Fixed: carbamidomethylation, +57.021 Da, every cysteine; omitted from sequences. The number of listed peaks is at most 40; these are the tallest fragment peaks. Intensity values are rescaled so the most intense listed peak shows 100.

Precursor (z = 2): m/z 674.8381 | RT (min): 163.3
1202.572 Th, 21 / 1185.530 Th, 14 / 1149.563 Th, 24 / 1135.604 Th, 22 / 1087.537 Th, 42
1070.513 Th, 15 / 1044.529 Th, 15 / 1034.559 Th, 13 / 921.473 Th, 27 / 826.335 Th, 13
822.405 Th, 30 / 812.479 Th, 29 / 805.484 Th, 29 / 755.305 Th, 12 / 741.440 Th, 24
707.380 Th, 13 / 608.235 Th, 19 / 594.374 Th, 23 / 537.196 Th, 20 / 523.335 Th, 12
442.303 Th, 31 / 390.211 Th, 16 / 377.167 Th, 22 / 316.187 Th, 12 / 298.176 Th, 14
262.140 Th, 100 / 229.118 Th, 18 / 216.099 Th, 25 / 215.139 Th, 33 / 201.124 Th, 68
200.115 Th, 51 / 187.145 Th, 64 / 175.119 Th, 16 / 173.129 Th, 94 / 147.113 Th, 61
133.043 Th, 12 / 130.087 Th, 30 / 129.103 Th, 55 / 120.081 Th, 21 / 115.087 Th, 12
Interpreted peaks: 147.11 -> y(1), 262.14 -> y(2), 377.17 -> y(3), 537.20 -> y(4), 608.24 -> y(5), 755.31 -> y(6), 826.34 -> y(7), 1149.56 -> y(10), 200.12 -> b(1), 523.34 -> b(4), 594.37 -> b(5), 741.44 -> b(6), 812.48 -> b(7), 1087.54 -> b(9), 1202.57 -> b(10), 129.10 -> y(1)-H2O, 130.09 -> y(1)-NH3, 1070.51 -> b(9)-NH3, 1185.53 -> b(10)-NH3, 120.08 -> immonium F, 133.04 -> immonium C(cam)
Candidate: [Carbamyl]-RPLLAFACDDK, 99%
Calculated mass: 1347.6605 Da
Precursor error: +0.8 ppm
Matched intensity: 53%
Protein: THO complex subunit 3 (THOC3, Q96J01)
Species: Homo sapiens
Residues the ladder does not order: P2-L4

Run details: In terms of species, the sample is from Homo sapiens. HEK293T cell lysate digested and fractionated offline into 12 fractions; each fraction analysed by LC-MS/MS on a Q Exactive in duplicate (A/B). The digest was prepared with trypsin. Ion dissociation was performed by HCD.